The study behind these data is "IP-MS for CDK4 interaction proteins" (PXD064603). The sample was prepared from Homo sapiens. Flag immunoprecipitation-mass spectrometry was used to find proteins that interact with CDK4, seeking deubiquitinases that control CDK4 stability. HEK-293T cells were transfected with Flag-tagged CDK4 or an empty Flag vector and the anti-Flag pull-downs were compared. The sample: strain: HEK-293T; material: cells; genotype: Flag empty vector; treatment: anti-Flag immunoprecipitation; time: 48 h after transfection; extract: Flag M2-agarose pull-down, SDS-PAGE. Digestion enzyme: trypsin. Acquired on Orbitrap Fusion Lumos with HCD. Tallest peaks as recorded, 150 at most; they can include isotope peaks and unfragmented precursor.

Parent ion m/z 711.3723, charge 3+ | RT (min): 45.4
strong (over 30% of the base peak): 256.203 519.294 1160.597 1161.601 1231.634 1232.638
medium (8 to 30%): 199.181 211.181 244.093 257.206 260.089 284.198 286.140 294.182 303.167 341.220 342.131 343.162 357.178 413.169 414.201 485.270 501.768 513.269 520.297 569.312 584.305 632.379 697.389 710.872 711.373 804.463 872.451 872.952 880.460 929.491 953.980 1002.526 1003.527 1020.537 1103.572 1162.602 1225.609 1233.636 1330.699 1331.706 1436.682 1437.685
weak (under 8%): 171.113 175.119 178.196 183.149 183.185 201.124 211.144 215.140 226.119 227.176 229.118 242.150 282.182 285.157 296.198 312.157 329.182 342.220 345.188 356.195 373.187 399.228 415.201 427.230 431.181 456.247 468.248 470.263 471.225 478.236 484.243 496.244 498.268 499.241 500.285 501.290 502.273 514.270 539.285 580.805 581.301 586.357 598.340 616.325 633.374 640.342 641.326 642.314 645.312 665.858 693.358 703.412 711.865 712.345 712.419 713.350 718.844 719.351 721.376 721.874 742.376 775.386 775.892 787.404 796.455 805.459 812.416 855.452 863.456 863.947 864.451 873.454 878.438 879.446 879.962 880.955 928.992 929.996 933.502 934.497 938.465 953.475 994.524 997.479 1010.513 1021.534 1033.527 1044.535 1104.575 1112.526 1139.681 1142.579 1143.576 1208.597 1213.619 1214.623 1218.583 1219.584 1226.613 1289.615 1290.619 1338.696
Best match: ILGADLIFAC[+71.0371]GETEKPEVR
Est. probability: 75%
Peak annotations: 175.119 = y1 | 199.181 = a2 | 227.176 = b2 | 242.150 = internal LGA | 244.093 = internal GAD | 256.203 = a3 | 257.206 = a3 M+1 | 284.198 = b3 | 357.178 = internal LGAD | 456.247 = internal TEKP | 470.263 = b5 | 484.243 = internal EKPE | 500.285 = y4 | 645.312 = y11²⁺ | 711.373 = parent³⁺ | 718.844 = y12²⁺ | 719.351 = y12²⁺ M+1 | 775.386 = y13²⁺ | 775.892 = y13²⁺ M+1 | 953.475 = y17²⁺ | 953.980 = y17²⁺ M+1 | 1044.535 = y9 | 1218.583 = y10 | 1219.584 = y10 M+1 | 1289.615 = y11 | 1290.619 = y11 M+1 | 1436.682 = y12 | 1437.685 = y12 M+1